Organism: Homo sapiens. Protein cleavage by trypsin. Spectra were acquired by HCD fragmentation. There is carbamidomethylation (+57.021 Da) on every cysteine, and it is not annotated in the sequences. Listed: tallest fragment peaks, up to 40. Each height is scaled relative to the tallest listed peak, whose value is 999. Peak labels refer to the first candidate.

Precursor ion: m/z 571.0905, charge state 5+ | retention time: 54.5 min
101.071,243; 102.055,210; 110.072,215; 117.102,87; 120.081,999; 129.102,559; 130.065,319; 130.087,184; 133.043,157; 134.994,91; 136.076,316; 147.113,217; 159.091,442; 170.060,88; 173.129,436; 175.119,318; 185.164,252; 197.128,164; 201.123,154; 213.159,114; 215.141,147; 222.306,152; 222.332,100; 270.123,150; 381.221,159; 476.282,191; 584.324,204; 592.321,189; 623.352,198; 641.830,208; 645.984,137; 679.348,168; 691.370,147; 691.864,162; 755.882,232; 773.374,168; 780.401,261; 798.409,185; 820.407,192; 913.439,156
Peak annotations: 147.113: y1 +K, 584.324: y5, 641.830: y10²⁺, 691.370: y11²⁺ +V, 755.882: y12²⁺ +E, 820.407: y13²⁺ +E, 913.439: y14²⁺ +W, 798.409: b7, 129.102: y1-H2O, 130.087: y1-NH3, 381.221: b3-H2O, 592.321: b5-H2O, 679.348: b6-H2O, 780.401: b7-H2O, 102.055: a1, 215.141: a2, 101.071: imm(Q), 110.072: imm(H), 133.043: imm(C(cam)), 159.091: imm(W)
Call: EIRPNSTVQWEEVCRPWVSGHRK via the M+1 peak
Confidence in the match: 90%
Modifications: only the fixed ones
Intensity explained: 49%
Bonds covered: 8 of 22
Protein match: Coagulation factor XIII A chain (F13A1, P00488)
Species: Homo sapiens
Observed mass: 2850.416 Da (M+1 peak)